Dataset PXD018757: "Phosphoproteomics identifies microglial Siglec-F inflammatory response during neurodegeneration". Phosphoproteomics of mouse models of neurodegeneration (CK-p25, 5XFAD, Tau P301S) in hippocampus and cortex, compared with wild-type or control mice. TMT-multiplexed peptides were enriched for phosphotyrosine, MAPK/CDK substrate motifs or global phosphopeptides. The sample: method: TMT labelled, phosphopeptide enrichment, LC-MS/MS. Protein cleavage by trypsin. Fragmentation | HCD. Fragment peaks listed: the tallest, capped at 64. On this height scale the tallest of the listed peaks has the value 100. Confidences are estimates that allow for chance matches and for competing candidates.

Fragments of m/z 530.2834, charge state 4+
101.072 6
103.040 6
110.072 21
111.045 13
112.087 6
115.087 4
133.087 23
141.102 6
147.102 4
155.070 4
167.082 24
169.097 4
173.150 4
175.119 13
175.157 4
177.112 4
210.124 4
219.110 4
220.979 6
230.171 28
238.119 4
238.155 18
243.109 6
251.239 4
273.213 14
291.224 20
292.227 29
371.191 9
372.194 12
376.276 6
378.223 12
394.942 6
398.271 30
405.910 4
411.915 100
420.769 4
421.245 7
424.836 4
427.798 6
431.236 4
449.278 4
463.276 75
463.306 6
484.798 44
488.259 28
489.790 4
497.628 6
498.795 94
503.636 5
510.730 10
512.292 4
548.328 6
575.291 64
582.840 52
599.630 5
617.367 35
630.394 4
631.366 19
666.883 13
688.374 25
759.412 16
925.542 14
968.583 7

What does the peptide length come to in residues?
Number of residues: 20.

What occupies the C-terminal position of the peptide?
The residue is arginine (R).

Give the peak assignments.
175.119  y1
431.236  y4
488.259  y5
575.291  y6
688.374  y7
759.412  y8
378.223  b6++
925.542  b8
463.276  b8++
498.795  b9++
548.328  b10++
489.790  b9-H2O++
582.840  b11-H3PO4++
631.366  b12-H3PO4++
666.883  b13-H3PO4++
141.102  internal PA-CO
169.097  internal PA
243.109  internal GGQ
101.072  imm. Q
112.087  imm. R-NH3
230.171  tag ion

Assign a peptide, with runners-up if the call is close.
{"[TMT6plex]-RPAGGSLGAVS[Phospho]PALSGGQAR": "almost certain"}

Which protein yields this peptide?
Ras-related protein Rab-12 (Rab12, P35283), residues 10 to 29.

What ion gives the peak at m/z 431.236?
m/z 431.236 is y4: the last 4 residues (GQAR), charge 1+.